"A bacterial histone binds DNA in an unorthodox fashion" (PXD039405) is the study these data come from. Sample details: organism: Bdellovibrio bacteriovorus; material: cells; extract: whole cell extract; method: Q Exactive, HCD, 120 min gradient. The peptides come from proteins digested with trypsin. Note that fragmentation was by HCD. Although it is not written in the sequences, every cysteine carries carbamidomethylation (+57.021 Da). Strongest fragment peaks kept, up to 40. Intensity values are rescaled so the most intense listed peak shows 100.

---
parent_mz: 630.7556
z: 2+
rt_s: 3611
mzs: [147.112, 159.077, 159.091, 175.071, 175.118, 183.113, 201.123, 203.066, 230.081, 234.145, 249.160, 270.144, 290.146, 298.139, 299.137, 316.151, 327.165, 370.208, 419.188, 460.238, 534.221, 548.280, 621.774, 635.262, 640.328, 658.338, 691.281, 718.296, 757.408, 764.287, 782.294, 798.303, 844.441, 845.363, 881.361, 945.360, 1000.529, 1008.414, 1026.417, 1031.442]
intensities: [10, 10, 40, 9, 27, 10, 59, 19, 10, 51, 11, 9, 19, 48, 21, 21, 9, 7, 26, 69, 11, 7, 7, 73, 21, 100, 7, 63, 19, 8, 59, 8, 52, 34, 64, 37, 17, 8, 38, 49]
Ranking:
#1 DSLYM[+15.9949]TDEDR - very strong, 99%
Calculated monoisotopic mass: 1259.4976 Da | Error: -0.8 ppm | Share of listed intensity explained: 41% | Bonds covered: 8 of 9 | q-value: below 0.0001 | From protein: Asparaginase (B9G79_01410, A0A1Z3N4B1) | Protein positions: 59-68 | Species: Bdellovibrio bacteriovorus | Order not fixed by the main ion series: D1-S2
Marked peaks: y(5) = 635.26, y(7)-CH4SO = 881.36, y(6)-CH4SO = 718.30, y(6) = 782.29, b(3)-H2O = 298.14, y(7) = 945.36, y(1) = 175.12, y(3) = 419.19, b(3) = 316.15, b(2) = 203.07, y(2) = 290.15, y(4) = 534.22, a(2) = 175.07, y(6)-H2O = 764.29
Apparently also in the isolation window: ASTGVSVPTPSEK, charge 2, m/z 630.33; its peaks: y(1) = 147.11, b(2) = 159.08, y(4) = 460.24, y(6) = 658.34, y(7) = 757.41, y(8) = 844.44, y(10) = 1000.53